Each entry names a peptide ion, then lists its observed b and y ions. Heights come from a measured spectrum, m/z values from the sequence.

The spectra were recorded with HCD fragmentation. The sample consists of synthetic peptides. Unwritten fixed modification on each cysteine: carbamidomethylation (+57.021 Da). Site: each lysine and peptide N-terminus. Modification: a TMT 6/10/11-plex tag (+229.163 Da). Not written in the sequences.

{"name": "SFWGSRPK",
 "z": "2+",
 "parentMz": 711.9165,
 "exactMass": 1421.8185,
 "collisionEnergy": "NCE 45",
 "masses": [317.202, 376.276, 464.271, 473.328, 629.430, 650.350, 707.371, 773.483, 794.403, 959.562, 1106.631],
 "heights": [6299, 4700, 4099, 10000, 400, 1500, 1801, 700, 1400, 700, 1000],
 "annotation": ["b_1", "y_1", "b_2", "y_2", "y_3", "b_3", "b_4", "y_5", "b_5", "y_6", "y_7"]}

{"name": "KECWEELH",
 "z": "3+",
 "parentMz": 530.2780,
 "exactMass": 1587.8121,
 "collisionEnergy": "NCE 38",
 "masses": [156.077, 269.161, 294.218, 358.739, 398.203, 438.754, 531.794, 587.428, 596.315, 660.837, 717.379, 876.501, 1191.623],
 "heights": [10000, 1000, 200, 700, 100, 1600, 1700, 100, 6001, 5698, 500, 100, 100],
 "annotation": ["y_1", "y_2", "b_1++", "b_2++", "y_3", "b_3++", "b_4++", "b_1", "b_5++", "b_6++", "b_7++", "b_3", "b_5"]}

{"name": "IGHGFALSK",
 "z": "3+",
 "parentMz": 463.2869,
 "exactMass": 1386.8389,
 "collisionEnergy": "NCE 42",
 "masses": [269.171, 297.682, 343.254, 371.216, 376.276, 400.276, 406.734, 463.308, 537.335, 576.392, 594.356, 647.429, 741.424, 794.497, 812.462, 851.519],
 "heights": [10000, 6899, 1100, 1000, 2000, 6602, 300, 6401, 1100, 2300, 2700, 1700, 400, 200, 100, 200],
 "annotation": ["b_3++", "b_4++", "b_1", "b_5++", "y_1", "b_2", "b_6++", "y_2", "b_3", "y_3", "b_4", "y_4", "b_5", "y_5", "b_6", "y_6"]}

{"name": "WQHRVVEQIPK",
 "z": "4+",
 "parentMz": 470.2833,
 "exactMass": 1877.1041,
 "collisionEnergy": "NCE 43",
 "masses": [237.168, 279.828, 312.850, 341.187, 376.276, 388.887, 416.250, 419.238, 468.772, 469.268, 473.328, 518.306, 544.308, 582.827, 646.857, 681.367, 1164.648],
 "heights": [2200, 400, 100, 200, 5098, 100, 700, 2800, 1200, 600, 10000, 1500, 800, 4199, 1600, 300, 100],
 "annotation": ["y_2++", "b_4+++", "b_5+++", "b_3++", "y_1", "b_7+++", "b_1", "b_4++", "b_5++", "b_9+++", "y_2", "b_6++", "b_2", "b_7++", "b_8++", "b_3", "b_7"]}

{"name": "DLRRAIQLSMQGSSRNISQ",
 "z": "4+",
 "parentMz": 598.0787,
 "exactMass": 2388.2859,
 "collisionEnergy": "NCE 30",
 "masses": [147.076, 234.108, 345.197, 361.559, 399.254, 428.265, 471.945, 514.631, 533.638, 541.835, 562.649, 617.337, 641.893, 643.693, 681.707, 682.373, 704.369, 707.414, 719.402, 748.413, 771.443, 791.401, 799.954, 848.422, 976.481],
 "heights": [4827, 3103, 8276, 690, 690, 3794, 2413, 6895, 2069, 690, 1035, 345, 3447, 1035, 5864, 10000, 2069, 3794, 4827, 5864, 1035, 1379, 1035, 4827, 1379],
 "annotation": ["y_1", "y_2", "b_1", "b_7+++", "b_8+++", "b_9+++", "b_10+++", "b_11+++", "b_12+++", "b_7++", "b_13+++", "y_5", "b_9++", "b_15+++", "b_16+++", "y_18+++", "y_6", "b_10++", "b_17+++", "b_18+++", "b_11++", "y_7", "b_12++", "y_8", "y_9"]}

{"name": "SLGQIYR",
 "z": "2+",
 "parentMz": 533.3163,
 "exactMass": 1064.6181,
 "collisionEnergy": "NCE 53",
 "masses": [175.119, 317.202, 338.182, 430.286, 451.266, 487.308, 579.325, 615.366, 636.346, 749.430],
 "heights": [9502, 7798, 1899, 5498, 700, 10000, 200, 5498, 600, 400],
 "annotation": ["y_1", "b_1", "y_2", "b_2", "y_3", "b_3", "y_4", "b_4", "y_5", "y_6"]}

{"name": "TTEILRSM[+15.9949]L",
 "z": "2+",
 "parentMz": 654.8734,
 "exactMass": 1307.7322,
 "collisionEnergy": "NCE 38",
 "masses": [132.102, 279.137, 331.218, 366.169, 432.266, 472.292, 515.808, 522.270, 561.308, 589.326, 635.354, 674.392, 748.439, 787.476, 877.481, 978.529],
 "heights": [800, 1000, 4199, 700, 1500, 7500, 2500, 300, 8901, 3201, 500, 10000, 700, 4399, 300, 900],
 "annotation": ["y_1", "y_2", "b_1", "y_3", "b_2", "b_6++", "b_7++", "y_4", "b_3", "b_8++", "y_5", "b_4", "y_6", "b_5", "y_7", "y_8"]}

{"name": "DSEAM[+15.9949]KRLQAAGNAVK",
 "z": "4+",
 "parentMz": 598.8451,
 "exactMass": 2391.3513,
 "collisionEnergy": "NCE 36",
 "masses": [345.197, 376.276, 475.344, 538.679, 546.381, 611.370, 616.333, 640.012, 673.035, 717.446],
 "heights": [2222, 10000, 5557, 1111, 3333, 1111, 2222, 1111, 1111, 2222],
 "annotation": ["b_1", "y_1", "y_2", "y_11+++", "y_3", "y_13+++", "b_13+++", "b_14+++", "b_15+++", "y_5"]}

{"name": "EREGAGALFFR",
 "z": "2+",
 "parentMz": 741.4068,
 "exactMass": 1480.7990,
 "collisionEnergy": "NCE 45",
 "masses": [175.119, 322.187, 359.213, 386.711, 415.222, 450.740, 469.256, 507.283, 515.314, 562.304, 580.817, 582.340, 644.357, 653.377, 701.378, 710.398, 772.415, 781.436, 829.437, 838.457, 900.474, 967.500, 1013.558, 1123.601, 1160.626],
 "heights": [10000, 1600, 2600, 200, 2100, 3201, 800, 1000, 1000, 400, 200, 500, 300, 300, 500, 700, 300, 500, 2300, 2600, 3201, 1700, 1100, 200, 200],
 "annotation": ["y_1", "y_2", "b_1", "b_5++", "b_6++", "b_7++", "y_3", "b_8++", "b_2", "y_10++", "b_9++", "y_4", "b_3", "y_5", "b_4", "y_6", "b_5", "y_7", "b_6", "y_8", "b_7", "y_9", "b_8", "y_10", "b_9"]}

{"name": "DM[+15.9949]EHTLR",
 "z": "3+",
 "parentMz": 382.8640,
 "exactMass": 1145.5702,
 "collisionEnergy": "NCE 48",
 "masses": [175.119, 263.658, 288.203, 345.197, 389.251, 492.233, 526.310],
 "heights": [6406, 625, 2344, 10000, 3750, 156, 469],
 "annotation": ["y_1", "y_4++", "y_2", "b_1", "y_3", "b_2", "y_4"]}